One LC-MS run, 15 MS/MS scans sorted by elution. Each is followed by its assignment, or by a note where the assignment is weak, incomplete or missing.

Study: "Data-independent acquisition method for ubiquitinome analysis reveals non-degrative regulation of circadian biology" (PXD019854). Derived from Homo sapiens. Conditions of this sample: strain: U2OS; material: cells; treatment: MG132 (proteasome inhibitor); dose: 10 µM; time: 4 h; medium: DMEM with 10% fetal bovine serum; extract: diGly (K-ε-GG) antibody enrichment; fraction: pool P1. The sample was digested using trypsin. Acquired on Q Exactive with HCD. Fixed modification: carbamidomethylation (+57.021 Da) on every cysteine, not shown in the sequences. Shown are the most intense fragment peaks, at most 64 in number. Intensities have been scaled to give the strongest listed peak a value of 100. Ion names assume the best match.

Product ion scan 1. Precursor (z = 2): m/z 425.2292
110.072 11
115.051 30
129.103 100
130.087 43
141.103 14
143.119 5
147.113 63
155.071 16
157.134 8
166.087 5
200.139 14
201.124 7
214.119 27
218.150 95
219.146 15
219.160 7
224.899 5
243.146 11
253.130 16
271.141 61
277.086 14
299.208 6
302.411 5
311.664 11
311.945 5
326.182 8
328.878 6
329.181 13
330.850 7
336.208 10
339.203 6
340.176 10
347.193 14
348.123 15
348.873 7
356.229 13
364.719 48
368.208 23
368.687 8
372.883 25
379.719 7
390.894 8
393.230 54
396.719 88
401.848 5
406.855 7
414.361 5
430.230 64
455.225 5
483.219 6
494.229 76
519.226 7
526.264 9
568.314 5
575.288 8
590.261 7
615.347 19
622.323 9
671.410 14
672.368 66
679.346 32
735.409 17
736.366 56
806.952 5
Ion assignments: nothing assigned
Peptide call: not identified

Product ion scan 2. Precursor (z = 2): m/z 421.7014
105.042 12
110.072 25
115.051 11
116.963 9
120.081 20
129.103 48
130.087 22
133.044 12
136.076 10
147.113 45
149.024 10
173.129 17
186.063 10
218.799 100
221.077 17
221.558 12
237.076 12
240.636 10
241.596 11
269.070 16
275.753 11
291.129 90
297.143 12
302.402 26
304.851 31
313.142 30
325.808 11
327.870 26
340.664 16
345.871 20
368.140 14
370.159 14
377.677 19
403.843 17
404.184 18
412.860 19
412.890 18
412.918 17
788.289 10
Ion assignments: nothing assigned
Peptide call: no peptide assigned

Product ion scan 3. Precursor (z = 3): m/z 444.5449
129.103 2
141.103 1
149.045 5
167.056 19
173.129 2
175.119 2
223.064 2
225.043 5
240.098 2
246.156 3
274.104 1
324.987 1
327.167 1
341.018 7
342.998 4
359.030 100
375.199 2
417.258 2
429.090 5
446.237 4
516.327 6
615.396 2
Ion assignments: 175.119 y1, 246.156 y2, 375.199 y3, 446.237 y4, 240.098 b2-NH3
Peptide call: QQEEEK[GG]AEAR (prob. 90%)

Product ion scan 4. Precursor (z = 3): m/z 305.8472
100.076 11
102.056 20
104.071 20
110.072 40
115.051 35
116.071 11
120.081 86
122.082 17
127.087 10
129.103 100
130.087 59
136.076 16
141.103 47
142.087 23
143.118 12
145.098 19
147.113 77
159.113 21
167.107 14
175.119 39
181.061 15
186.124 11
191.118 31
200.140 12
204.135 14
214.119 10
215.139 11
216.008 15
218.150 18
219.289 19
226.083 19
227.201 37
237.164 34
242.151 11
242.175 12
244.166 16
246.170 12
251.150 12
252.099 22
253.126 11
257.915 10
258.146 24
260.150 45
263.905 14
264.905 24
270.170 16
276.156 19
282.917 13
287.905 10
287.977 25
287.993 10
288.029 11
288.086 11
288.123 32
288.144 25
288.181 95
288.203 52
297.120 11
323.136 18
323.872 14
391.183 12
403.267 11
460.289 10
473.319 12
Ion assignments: 147.113 y1, 159.113 y3++, 473.319 y4, 237.164 y4++, 129.103 y1-H2O, 130.087 y1-NH3, 102.056 a1, 215.139 a2
Peptide call: EIEARGLK (prob. 30%); or KGKPQTEK (prob. 5%)
The fragments do not clearly separate these candidates.

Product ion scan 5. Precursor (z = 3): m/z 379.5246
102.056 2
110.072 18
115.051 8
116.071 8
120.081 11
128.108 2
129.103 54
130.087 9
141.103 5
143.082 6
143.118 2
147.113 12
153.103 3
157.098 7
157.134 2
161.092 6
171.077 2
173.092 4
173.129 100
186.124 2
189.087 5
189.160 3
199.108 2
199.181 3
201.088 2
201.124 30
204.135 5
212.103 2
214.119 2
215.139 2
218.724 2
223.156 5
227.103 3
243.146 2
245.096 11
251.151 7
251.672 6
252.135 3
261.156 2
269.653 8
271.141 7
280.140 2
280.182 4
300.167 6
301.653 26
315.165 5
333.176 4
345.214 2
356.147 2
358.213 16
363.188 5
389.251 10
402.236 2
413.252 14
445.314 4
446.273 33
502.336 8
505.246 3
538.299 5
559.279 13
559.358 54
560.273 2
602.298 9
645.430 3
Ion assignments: 147.113 y1, 204.135 y2, 333.176 y3, 559.279 y5, 280.140 y5++, 189.087 b2, 129.103 y1-H2O, 130.087 y1-NH3, 186.124 y2-H2O, 315.165 y3-H2O, 171.077 b2-H2O, 161.092 a2, 102.056 immonium E, 120.081 immonium F
Peptide call: STFK[GG]PEEGK (prob. 85%)

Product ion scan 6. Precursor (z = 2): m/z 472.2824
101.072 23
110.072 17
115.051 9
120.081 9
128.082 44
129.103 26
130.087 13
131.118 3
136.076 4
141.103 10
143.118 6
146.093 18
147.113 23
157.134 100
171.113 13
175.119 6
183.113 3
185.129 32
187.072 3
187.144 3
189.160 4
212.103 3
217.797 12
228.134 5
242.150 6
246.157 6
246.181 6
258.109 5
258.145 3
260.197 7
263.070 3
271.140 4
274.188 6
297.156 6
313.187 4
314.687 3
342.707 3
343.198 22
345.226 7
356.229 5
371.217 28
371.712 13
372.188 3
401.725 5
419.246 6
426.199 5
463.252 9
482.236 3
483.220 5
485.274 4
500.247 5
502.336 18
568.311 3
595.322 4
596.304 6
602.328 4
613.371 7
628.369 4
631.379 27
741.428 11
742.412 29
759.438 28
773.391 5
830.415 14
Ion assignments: 147.113 y1, 260.197 y2, 502.336 y3, 631.379 y4, 759.438 y5, 185.129 b2, 313.187 b3, 129.103 y1-H2O, 130.087 y1-NH3, 613.371 y4-H2O, 741.428 y5-H2O, 742.412 y5-NH3, 371.217 y5-H2O++, 371.712 y5-NH3++, 157.134 a2, 242.150 LQ internal, 258.109 QE internal, 356.229 K[GG]L internal, 372.188 EK[GG] internal, 482.236 QEK[GG]-H2O internal, 485.274 EK[GG]L internal, 500.247 QEK[GG] internal, 101.072 immonium Q
Peptide call: ALQEK[GG]LK (prob. 90%)

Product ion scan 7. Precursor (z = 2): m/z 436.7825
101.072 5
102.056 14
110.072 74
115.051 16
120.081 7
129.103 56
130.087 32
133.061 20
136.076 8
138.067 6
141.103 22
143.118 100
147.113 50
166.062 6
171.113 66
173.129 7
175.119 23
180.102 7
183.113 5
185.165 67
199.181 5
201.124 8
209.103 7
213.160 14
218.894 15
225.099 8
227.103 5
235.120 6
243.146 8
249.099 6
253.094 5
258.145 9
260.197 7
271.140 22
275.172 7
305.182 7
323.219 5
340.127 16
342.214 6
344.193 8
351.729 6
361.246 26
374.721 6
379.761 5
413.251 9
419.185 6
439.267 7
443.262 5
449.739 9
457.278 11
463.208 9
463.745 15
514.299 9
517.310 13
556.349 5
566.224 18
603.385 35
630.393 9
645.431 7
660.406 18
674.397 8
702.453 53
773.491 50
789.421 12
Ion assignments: 147.113 y1, 260.197 y2, 361.246 y3, 603.385 y4, 702.453 y5, 351.729 y5++, 773.491 y6, 171.113 b2, 129.103 y1-H2O, 130.087 y1-NH3, 143.118 a2, 413.251 AVK[GG] internal, 439.267 K[GG]TL-H2O internal, 443.262 VK[GG]T internal, 457.278 K[GG]TL internal, 514.299 AVK[GG]T internal, 556.349 VK[GG]TL internal
Peptide call: VAVK[GG]TLK (prob. 95%)

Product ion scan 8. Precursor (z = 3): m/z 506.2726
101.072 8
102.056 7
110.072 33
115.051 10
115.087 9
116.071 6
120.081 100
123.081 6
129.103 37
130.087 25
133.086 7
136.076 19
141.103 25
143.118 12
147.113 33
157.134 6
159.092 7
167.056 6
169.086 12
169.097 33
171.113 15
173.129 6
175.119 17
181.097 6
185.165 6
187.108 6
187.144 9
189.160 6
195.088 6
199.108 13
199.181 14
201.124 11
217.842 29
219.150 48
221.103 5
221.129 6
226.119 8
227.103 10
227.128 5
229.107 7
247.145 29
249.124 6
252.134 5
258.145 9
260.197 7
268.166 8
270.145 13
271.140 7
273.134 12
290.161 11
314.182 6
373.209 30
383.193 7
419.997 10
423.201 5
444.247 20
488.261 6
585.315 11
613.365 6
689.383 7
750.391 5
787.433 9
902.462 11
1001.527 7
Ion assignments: nothing assigned
Peptide call: no confident match

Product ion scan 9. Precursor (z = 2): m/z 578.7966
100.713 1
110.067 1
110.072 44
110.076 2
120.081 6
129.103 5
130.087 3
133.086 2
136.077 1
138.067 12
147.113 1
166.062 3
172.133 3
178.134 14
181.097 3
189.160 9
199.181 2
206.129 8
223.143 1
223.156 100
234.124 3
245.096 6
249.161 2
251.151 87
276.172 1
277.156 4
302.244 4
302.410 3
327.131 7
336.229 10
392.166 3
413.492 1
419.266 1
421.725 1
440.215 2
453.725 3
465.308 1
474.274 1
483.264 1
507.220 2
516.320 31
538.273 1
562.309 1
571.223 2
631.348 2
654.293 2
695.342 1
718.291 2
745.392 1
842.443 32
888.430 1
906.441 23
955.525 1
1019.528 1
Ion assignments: nothing assigned
Peptide call: none found

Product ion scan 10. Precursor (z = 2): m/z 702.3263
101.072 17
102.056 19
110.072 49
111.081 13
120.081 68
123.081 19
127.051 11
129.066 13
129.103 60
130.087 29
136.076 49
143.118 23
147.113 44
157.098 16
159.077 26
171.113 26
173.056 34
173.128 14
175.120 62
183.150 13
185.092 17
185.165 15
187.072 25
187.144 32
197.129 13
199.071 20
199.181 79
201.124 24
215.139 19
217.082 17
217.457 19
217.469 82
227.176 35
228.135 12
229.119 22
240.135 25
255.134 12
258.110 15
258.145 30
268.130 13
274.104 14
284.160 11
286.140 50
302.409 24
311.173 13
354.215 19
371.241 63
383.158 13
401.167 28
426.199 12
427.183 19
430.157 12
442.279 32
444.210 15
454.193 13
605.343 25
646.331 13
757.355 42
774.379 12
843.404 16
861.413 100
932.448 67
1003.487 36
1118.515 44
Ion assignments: nothing assigned
Peptide call: no confident match

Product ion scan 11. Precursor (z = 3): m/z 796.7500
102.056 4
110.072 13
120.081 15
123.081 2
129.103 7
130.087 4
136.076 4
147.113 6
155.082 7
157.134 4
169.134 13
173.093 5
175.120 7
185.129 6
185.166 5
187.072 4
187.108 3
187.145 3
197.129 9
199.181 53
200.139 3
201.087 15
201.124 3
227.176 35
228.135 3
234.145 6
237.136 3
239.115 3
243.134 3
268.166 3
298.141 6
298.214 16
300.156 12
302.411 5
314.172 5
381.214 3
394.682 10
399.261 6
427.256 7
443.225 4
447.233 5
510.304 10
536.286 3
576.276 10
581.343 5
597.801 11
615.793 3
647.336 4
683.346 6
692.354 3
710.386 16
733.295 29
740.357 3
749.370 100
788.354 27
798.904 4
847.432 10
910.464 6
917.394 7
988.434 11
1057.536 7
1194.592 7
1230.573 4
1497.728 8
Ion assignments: nothing assigned
Peptide call: unidentified

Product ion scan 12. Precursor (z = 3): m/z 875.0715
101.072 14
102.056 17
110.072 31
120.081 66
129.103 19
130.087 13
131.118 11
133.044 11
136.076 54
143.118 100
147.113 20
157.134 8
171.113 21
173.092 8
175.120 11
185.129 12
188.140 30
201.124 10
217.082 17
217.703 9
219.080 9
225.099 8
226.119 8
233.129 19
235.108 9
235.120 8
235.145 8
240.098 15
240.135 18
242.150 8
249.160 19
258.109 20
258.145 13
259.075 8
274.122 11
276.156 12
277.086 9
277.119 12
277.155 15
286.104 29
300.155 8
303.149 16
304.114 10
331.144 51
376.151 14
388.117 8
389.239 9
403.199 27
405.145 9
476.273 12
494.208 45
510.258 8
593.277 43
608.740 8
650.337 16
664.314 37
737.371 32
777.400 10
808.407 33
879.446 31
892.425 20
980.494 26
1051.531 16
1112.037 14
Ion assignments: nothing assigned
Peptide call: no confident match

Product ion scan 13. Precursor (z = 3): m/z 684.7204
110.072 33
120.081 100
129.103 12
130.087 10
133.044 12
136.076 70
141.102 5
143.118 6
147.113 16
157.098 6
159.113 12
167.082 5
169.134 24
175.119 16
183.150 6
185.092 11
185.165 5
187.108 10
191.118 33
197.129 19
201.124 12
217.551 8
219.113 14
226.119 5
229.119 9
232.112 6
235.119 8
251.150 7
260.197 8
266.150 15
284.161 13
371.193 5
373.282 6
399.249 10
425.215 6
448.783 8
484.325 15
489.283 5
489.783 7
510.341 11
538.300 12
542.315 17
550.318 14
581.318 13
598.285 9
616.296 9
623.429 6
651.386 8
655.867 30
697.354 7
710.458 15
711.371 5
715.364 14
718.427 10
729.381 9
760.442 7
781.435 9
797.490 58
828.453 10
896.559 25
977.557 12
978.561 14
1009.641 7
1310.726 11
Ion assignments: nothing assigned
Peptide call: no reliable match

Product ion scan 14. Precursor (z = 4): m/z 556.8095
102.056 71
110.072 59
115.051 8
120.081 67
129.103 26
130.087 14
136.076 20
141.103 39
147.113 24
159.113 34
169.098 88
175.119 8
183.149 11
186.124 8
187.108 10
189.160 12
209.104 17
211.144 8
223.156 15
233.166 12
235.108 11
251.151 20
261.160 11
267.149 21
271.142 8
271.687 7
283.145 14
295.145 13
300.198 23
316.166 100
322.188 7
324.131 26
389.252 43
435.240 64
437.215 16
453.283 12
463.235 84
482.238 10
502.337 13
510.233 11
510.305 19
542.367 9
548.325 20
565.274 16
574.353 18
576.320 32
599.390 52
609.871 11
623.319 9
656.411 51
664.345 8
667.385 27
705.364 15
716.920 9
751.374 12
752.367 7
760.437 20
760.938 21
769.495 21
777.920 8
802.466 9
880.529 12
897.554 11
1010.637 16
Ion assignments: nothing assigned
Peptide call: no peptide assigned

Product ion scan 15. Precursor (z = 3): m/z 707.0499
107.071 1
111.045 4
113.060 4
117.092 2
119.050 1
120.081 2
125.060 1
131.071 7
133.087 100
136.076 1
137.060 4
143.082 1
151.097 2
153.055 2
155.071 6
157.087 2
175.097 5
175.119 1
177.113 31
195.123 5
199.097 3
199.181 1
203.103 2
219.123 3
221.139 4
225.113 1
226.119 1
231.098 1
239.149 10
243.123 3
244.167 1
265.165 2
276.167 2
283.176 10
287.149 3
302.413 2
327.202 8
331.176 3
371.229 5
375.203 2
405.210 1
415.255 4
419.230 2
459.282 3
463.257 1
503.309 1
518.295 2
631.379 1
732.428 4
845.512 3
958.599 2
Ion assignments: nothing assigned
Peptide call: none found